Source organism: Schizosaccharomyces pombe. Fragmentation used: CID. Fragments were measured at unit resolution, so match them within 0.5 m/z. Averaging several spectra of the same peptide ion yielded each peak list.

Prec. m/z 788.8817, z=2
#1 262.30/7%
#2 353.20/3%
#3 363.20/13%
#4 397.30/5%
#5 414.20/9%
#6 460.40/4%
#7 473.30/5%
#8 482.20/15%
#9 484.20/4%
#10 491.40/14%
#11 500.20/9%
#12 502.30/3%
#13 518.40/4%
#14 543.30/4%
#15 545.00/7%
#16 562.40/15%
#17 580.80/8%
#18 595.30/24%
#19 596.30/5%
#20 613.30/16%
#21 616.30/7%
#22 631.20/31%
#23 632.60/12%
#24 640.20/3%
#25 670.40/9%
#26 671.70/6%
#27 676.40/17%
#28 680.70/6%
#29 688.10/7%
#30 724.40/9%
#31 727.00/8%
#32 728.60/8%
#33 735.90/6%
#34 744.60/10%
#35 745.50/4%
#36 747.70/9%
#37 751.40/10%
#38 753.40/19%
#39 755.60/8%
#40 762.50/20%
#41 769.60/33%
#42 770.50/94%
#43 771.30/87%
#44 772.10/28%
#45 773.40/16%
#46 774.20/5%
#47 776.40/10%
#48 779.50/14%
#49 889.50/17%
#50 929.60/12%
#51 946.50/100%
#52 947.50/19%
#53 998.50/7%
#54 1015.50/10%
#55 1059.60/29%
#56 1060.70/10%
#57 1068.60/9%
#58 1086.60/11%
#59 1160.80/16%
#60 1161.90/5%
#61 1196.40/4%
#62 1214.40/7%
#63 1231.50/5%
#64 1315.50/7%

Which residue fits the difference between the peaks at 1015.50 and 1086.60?
The gap is 71.10, which matches alanine (A), residue mass 71.04.

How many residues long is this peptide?
It has 15 residues.

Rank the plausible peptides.
ESEATLGVNNAQTSR
Confidence: 0.99

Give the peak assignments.
262.30 (y2), 363.20 (y3), 473.30 (y4-H2O), 491.40 (y4), 500.20 (b5-H2O), 518.40 (b5), 562.40 (y5), 580.80 (y11++), 613.30 (b6-H2O), 616.30 (y12++), 631.20 (b6), 670.40 (b7-H2O), 676.40 (y6), 724.40 (y14++), 773.40 (y7-NH3), 889.50 (y8), 946.50 (y9), 947.50 (y9 13C), 998.50 (b10-NH3), 1015.50 (b10), 1059.60 (y10), 1060.70 (y10 13C), 1068.60 (b11-H2O), 1086.60 (b11), 1160.80 (y11), 1161.90 (y11 13C)

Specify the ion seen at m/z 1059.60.
It is y10 at m/z 1059.60: the last 10 residues (LGVNNAQTSR), charge 1+.

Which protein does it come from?
Sorting nexin-41 (snx41, O60107), residues 394 to 408.

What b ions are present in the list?
b5, b6, b10 and b11.